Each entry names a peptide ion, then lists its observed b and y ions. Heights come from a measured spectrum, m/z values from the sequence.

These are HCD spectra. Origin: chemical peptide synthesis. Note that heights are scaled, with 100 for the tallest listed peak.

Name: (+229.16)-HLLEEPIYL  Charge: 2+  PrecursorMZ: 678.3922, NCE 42
[132.102:3] "y(1)"
[295.165:22] "y(2)"
[361.724:24] "b(4)^2"
[367.229:78] "b(1)"
[426.245:11] "b(5)^2"
[474.771:9] "b(6)^2"
[480.313:100] "b(2)"
[593.397:53] "b(3)"
[722.440:42] "b(4)"
[851.482:38] "b(5)"
[948.535:9] "b(6)"
[1061.619:2] "b(7)"

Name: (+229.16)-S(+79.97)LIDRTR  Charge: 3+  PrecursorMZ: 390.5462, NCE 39
[175.119:54] "y(1)"
[216.638:100] "y(3)^2"
[274.151:19] "y(4)^2"
[276.167:31] "y(2)"
[330.693:23] "y(5)^2"
[387.235:13] "y(6)^2"
[397.169:15] "b(1)"
[432.268:7] "y(3)"
[547.295:5] "y(4)"

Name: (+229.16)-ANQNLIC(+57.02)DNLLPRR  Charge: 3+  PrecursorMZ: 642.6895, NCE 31
[175.119:33] "y(1)"
[214.640:11] "y(3)^2"
[271.182:5] "y(4)^2"
[301.207:7] "b(1)"
[327.724:4] "y(5)^2"
[384.746:100] "y(6)^2"
[415.250:7] "b(2)"
[428.273:22] "y(3)"
[522.274:6] "y(8)^2"
[541.357:7] "y(4)"
[543.309:18] "b(3)"
[578.816:5] "y(9)^2"
[635.358:3] "y(10)^2"
[654.441:2] "y(5)"
[657.352:47] "b(4)"
[692.380:3] "y(11)^2"
[756.409:1] "y(12)^2"
[768.484:9] "y(6)"
[770.436:48] "b(5)"
[813.431:7] "y(13)^2"
[876.475:24] "b(13)^2"
[883.511:34] "y(7)"
[1043.542:16] "y(8)"
[1156.625:3] "y(9)"
[1158.578:39] "b(8)"
[1272.620:6] "b(9)"
[1385.704:2] "b(10)"
[1498.789:2] "b(11)"

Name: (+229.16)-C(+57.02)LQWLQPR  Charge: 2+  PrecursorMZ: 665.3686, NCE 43
[175.119:23] "y(1)"
[257.161:1] "y(4)^2"
[272.172:48] "y(2)"
[390.201:59] "b(1)"
[400.230:10] "y(3)"
[503.285:37] "b(2)"
[513.314:10] "y(4)"
[631.344:100] "b(3)"
[699.394:9] "y(5)"
[817.423:28] "b(4)"
[827.452:6] "y(6)"
[930.507:8] "b(5)"
[940.536:8] "y(7)"
[1058.565:2] "b(6)"

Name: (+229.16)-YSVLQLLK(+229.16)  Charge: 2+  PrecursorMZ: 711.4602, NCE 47
[376.276:67] "y(1)"
[393.234:63] "b(1)"
[480.266:100] "b(2)"
[489.360:33] "y(2)"
[579.334:59] "b(3)"
[602.444:18] "y(3)"
[692.418:40] "b(4)"
[730.502:9] "y(4)"
[820.477:36] "b(5)"
[843.586:8] "y(5)"
[933.561:7] "b(6)"
[942.655:2] "y(6)"
[1029.687:2] "y(7)"

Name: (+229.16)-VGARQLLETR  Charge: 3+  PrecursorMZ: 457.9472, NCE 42
[175.119:50] "y(1)"
[276.167:100] "y(2)"
[307.203:25] "b(4)^2"
[329.239:16] "b(1)"
[371.232:18] "b(5)^2"
[386.260:31] "b(2)"
[405.209:18] "y(3)"
[427.774:24] "b(6)^2"
[457.297:26] "b(3)"
[484.316:13] "b(7)^2"
[493.791:1] "y(8)^2"
[518.293:30] "y(4)"
[522.301:9] "y(9)^2"
[548.837:19] "b(8)^2"
[613.398:11] "b(4)"
[631.377:17] "y(5)"
[759.436:10] "y(6)"
[854.541:1] "b(6)"

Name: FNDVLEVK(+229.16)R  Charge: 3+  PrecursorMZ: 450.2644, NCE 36
[175.119:49] "y(1)"
[262.119:11] "b(2)"
[266.692:2] "y(2)^2"
[316.226:26] "y(3)^2"
[377.146:6] "b(3)"
[380.748:26] "y(4)^2"
[437.290:94] "y(5)^2"
[486.824:88] "y(6)^2"
[532.377:3] "y(2)"
[544.337:95] "y(7)^2"
[601.359:100] "y(8)^2"
[760.488:7] "y(4)"
[873.572:5] "y(5)"

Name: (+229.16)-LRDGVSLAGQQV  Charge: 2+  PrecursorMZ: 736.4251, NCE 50
[118.086:50] "y(1)"
[246.145:8] "y(2)"
[343.254:82] "b(1)"
[429.256:100] "b(6)^2"
[485.798:34] "b(7)^2"
[499.355:45] "b(2)"
[521.316:19] "b(8)^2"
[549.827:8] "b(9)^2"
[614.382:34] "b(3)"
[671.404:24] "b(4)"
[770.472:23] "b(5)"
[857.504:42] "b(6)"
[970.588:16] "b(7)"
[1041.625:11] "b(8)"
[1098.647:10] "b(9)"

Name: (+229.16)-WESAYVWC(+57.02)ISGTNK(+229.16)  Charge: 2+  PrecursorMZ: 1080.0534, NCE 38
[376.276:50] "y(1)"
[416.250:58] "b(1)"
[490.319:39] "y(2)"
[545.292:73] "b(2)"
[591.366:18] "y(3)"
[632.324:62] "b(3)"
[648.388:45] "y(4)"
[703.361:87] "b(4)"
[735.420:65] "y(5)"
[848.504:22] "y(6)"
[866.425:100] "b(5)"
[965.493:61] "b(6)"
[1008.535:31] "y(7)"
[1151.572:11] "b(7)"
[1194.614:26] "y(8)"
[1311.603:7] "b(8)"
[1424.687:4] "b(9)"
[1456.746:3] "y(10)"
[1527.783:2] "y(11)"

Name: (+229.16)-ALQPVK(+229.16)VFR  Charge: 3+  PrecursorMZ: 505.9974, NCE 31
[175.119:100] "y(1)"
[301.207:29] "b(1)"
[322.187:7] "y(2)"
[389.760:2] "y(4)^2"
[414.291:38] "b(2)"
[421.256:7] "y(3)"
[487.821:37] "y(6)^2"
[542.350:77] "b(3)"
[548.368:91] "b(6)^2"
[551.850:18] "y(7)^2"
[597.902:79] "b(7)^2"
[608.392:33] "y(8)^2"
[671.437:98] "b(8)^2"
[738.471:4] "b(5)"
[778.514:9] "y(4)"
[877.582:2] "y(5)"
[974.635:23] "y(6)"
[1102.693:2] "y(7)"

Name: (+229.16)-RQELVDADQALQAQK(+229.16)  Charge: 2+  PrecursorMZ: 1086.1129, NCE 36
[376.276:44] "y(1)"
[386.271:14] "b(1)"
[504.334:27] "y(2)"
[514.330:5] "b(2)"
[575.371:34] "y(3)"
[578.812:4] "b(8)^2"
[642.841:6] "b(9)^2"
[643.372:13] "b(3)"
[678.359:5] "b(10)^2"
[703.430:20] "y(4)"
[734.901:5] "b(11)^2"
[756.457:8] "b(4)"
[798.931:7] "b(12)^2"
[816.514:13] "y(5)"
[834.449:5] "b(13)^2"
[855.525:10] "b(5)"
[887.551:8] "y(6)"
[970.552:100] "b(6)"
[1015.610:39] "y(7)"
[1041.589:8] "b(7)"
[1130.637:5] "y(8)"
[1156.616:80] "b(8)"
[1201.674:46] "y(9)"
[1284.675:4] "b(9)"
[1316.701:8] "y(10)"
[1355.712:5] "b(10)"
[1415.769:4] "y(11)"
[1468.796:7] "b(11)"
[1528.853:3] "y(12)"
[1596.854:6] "b(12)"
[1795.950:3] "b(14)"

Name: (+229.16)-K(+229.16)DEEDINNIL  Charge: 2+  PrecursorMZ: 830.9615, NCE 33
[245.186:2] "y(2)"
[538.287:36] "b(5)^2"
[594.829:10] "b(6)^2"
[651.851:35] "b(7)^2"
[702.455:3] "b(2)"
[708.872:100] "b(8)^2"
[765.414:25] "b(9)^2"
[1075.567:4] "b(5)"
[1188.651:2] "b(6)"
[1302.694:2] "b(7)"
[1416.737:2] "b(8)"